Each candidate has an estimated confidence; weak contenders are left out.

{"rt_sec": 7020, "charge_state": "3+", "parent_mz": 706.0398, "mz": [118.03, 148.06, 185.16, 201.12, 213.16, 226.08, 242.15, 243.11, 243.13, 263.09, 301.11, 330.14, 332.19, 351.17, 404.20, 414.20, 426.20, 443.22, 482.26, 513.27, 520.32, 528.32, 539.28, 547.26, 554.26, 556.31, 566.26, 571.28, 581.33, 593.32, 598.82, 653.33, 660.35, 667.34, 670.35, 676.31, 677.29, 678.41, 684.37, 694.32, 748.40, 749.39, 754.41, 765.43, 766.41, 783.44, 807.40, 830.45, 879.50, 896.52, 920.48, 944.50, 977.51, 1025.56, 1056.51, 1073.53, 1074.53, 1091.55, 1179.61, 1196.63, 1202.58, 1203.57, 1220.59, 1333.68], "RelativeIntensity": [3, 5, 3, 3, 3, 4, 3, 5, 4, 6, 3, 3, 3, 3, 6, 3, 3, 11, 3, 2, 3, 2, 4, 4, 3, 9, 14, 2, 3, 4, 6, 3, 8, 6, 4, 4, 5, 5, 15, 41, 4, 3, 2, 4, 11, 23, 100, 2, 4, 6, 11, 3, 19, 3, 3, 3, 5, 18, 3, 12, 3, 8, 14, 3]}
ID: LSNQLQVIENGIIQRFDE, secure
Mods: none
Formula: C92H150N26O31
Theoretical neutral mass: 2115.0960 Da
Precursor mass error: +0.7 ppm
Share of listed intensity explained: 85%
Bonds covered: 14 of 17
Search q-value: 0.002
Source protein: Shugoshin (SGO1, Q08490)
Protein positions: 97-114
Species: Saccharomyces cerevisiae
Precursor neutral mass: 2115.098 Da
Stretches of unproven order: L1-S2, N3-Q4, R15-F16
Marked peaks:
148.06	y1
185.16	internal VI-CO
201.12	b2
213.16	internal VI
242.15	internal QL
243.11	internal NQ
243.13	internal IE
263.09	y2
301.11	internal ENG
330.14	internal SNQ
404.20	y6²⁺
414.20	internal IENG
426.20	b4-NH3
443.22	b4
528.32	a5
539.28	b5-NH3
547.26	internal QRFD
556.31	b5
566.26	y4
667.34	y11²⁺
676.31	y5-H2O
677.29	y5-NH3
684.37	b6
694.32	y5
765.43	b7-H2O
766.41	b7-NH3
783.44	b7
807.40	y6
879.50	b8-NH3
896.52	b8
920.48	y7
977.51	y8
1025.56	b9
1073.53	y9-H2O
1074.53	y9-NH3
1091.55	y9
1179.61	b11-NH3
1196.63	b11
1202.58	y10-H2O
1203.57	y10-NH3
1220.59	y10
1333.68	y11

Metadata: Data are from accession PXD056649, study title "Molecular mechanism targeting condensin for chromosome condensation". Sample source (organism): Saccharomyces cerevisiae. Recorded for this sample: material: recombinant full-length Sgo1 with condensin holo-complex; treatment: BS3 crosslinking; extract: gel band, GluC then trypsin digest. For digestion, trypsin was used. Data were collected on Orbitrap Fusion Lumos.